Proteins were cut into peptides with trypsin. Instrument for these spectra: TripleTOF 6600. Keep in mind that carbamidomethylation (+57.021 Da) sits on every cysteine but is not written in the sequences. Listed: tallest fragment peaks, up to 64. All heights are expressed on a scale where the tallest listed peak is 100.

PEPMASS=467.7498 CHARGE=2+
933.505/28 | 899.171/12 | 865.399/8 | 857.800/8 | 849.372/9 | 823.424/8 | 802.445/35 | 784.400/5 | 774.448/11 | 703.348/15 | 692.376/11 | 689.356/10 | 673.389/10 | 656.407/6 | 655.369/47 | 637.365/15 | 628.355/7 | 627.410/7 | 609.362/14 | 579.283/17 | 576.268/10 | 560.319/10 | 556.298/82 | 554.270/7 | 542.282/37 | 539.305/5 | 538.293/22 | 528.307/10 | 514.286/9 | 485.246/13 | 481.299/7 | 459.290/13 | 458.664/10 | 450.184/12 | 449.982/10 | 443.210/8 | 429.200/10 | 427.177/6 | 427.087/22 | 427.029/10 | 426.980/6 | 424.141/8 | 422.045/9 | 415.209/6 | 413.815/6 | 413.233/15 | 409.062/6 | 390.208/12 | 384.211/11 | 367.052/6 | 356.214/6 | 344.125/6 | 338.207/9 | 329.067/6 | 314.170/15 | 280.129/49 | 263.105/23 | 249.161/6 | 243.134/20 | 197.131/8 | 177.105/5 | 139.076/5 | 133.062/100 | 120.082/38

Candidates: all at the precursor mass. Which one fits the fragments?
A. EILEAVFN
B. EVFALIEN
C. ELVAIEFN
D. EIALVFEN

A fits best. b and y ions matched in the spectrum: 8 for A, 4 for B, 6 for C and 5 for D.

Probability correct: 95%
Matched peaks:
* 120.082 = immonium F
* 133.062 = y1
* 243.134 = b2
* 263.105 = y2-NH3
* 280.129 = y2
* 314.170 = internal LEA
* 338.207 = b3-H2O
* 356.214 = b3
* 528.307 = a5
* 538.293 = b5-H2O
* 556.298 = b5
* 579.283 = y5
* 637.365 = b6-H2O
* 655.369 = b6
* 802.445 = b7